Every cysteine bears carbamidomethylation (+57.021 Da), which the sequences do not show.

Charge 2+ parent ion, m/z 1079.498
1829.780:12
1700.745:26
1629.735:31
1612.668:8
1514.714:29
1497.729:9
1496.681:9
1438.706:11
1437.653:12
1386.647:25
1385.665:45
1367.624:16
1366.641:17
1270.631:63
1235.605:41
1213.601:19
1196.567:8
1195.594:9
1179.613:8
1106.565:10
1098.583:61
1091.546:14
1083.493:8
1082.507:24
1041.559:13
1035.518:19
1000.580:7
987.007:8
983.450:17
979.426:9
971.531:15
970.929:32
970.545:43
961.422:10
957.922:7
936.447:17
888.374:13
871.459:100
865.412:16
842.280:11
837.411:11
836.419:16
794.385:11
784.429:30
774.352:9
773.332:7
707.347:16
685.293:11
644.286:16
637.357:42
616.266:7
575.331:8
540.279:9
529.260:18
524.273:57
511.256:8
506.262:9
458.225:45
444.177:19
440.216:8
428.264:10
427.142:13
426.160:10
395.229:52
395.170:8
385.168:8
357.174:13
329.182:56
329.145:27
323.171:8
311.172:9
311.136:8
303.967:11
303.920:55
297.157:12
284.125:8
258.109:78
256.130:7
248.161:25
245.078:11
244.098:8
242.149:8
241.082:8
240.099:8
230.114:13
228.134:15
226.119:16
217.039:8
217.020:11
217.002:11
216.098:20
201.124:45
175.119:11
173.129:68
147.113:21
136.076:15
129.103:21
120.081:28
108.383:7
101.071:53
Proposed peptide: TVQEADEDGDGAVSFLEFTK
Reliability: confident
Other candidates: nothing close
PTMs: none; Chemical formula: C93H140N22O37; Calculated monoisotopic mass: 2156.9750 Da; Bonds covered: 17 of 19; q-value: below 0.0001; Protein: Calcineurin B homologous protein 2 (Chp2, Q9D869); Organism: Mus musculus; Precursor neutral mass: 2156.981 Da
Peak assignments: [(147.113, "y1+"), (248.161, "y2+"), (395.229, "y3+"), (524.273, "y4+"), (637.357, "y5+"), (784.429, "y6+"), (871.459, "y7+"), (1041.559, "y9+"), (1098.583, "y10+"), (1213.601, "y11+"), (1270.631, "y12+"), (1385.665, "y13+"), (1514.714, "y14+"), (1629.735, "y15+"), (1700.745, "y16+"), (1829.780, "y17+"), (979.426, "y18++"), (201.124, "b2+"), (329.182, "b3+"), (458.225, "b4+"), (529.260, "b5+"), (644.286, "b6+"), (773.332, "b7+"), (888.374, "b8+"), (129.103, "y1-H2O+"), (506.262, "y4-H2O+"), (1195.594, "y11-H2O+"), (1196.567, "y11-NH3+"), (1496.681, "y14-H2O+"), (970.929, "y18-NH3++"), (311.172, "b3-H2O+"), (440.216, "b4-H2O+"), (511.256, "b5-H2O+"), (173.129, "a2+"), (228.134, "internal VQ"), (230.114, "internal QE-CO"), (240.099, "internal QE-H2O"), (245.078, "internal DE"), (258.109, "internal QE"), (311.136, "internal QEA-H2O"), (329.145, "internal QEA"), (357.174, "internal VQE"), (444.177, "internal QEAD"), (101.071, "immonium Q"), (120.081, "immonium F")]
Likely interfering peptide: FCQEFQHYPAMGGVAPQALAVAASGPGSSFR, 3+, precursor 1080.18. Ions: y1+ 175.119, y7+ 707.347, y8+ 794.385, y9+ 865.412, y11+ 1035.518, y12+ 1106.565

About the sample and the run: In terms of species, the sample is from Mus musculus. Conditions of this sample: genotype: wild type; health: healthy. Proteins were proteolysed with trypsin. The instrument was Q Exactive HF-X, and the fragmentation method was HCD.